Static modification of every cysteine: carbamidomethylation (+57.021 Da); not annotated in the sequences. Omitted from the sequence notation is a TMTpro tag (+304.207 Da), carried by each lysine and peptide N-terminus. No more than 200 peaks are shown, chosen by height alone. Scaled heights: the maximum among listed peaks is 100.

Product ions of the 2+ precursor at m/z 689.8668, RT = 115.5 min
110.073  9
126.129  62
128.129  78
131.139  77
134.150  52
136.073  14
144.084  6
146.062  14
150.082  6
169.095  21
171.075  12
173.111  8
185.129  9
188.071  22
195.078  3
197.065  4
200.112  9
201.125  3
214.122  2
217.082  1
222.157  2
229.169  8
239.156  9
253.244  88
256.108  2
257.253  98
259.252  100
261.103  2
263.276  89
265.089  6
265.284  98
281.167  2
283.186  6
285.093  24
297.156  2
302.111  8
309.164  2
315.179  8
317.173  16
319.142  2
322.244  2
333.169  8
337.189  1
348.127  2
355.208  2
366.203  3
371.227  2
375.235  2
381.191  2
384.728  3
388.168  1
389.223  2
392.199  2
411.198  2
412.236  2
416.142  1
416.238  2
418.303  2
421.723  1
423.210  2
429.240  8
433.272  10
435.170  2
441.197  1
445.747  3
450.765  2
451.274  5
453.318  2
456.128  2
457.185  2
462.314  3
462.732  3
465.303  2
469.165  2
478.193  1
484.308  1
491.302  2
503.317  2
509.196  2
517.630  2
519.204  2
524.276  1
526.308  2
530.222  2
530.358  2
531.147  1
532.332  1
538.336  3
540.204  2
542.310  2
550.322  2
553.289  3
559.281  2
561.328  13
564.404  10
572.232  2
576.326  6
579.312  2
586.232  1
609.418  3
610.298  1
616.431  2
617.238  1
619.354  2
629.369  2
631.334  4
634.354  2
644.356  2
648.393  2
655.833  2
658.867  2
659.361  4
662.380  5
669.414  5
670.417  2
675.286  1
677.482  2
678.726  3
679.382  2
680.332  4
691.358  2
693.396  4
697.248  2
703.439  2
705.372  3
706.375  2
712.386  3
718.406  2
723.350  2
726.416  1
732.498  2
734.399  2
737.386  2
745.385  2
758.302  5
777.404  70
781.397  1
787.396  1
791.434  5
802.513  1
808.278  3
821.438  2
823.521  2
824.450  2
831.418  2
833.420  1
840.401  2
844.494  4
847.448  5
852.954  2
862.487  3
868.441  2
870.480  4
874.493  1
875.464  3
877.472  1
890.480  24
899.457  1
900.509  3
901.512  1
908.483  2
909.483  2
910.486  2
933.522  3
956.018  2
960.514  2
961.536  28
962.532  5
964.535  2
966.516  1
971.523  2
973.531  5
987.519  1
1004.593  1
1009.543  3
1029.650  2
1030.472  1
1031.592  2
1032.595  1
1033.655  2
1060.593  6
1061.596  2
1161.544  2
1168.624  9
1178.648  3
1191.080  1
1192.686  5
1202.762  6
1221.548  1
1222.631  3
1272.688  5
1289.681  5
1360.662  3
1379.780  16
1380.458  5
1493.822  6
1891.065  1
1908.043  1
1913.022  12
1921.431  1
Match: QQTDIAVNW
Reliability: high
Theoretical neutral mass: 1377.7213 Da
Mass error: -1.6 ppm
Matched intensity: 29%
Bonds covered: 7 of 8
Measured neutral mass: 1377.719 Da
Peak identities: 128.13 [reporter]; 131.14 [reporter]; 777.40 [b4]; 126.13 [reporter]; 134.15 [reporter]; 961.54 [b6]; 890.48 [b5]; 561.33 [b2]; 433.27 [b1]; 302.11 [y2-NH3]; 1060.59 [b7]; 662.38 [b3]; 962.53 [b6 M+1]; 319.14 [y2]; 644.36 [b3-H2O]; 1061.60 [b7 M+1]; 1032.60 [a7]

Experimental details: The analysed material came from Cricetulus griseus. The sample: run type: fraction series; strain: CHO-K1 GS; material: cells; extract: tryptic peptides, high pH reversed-phase fraction; fraction: fraction 2. Cleavage enzyme: trypsin. The mass spectrometer was timsTOF Pro.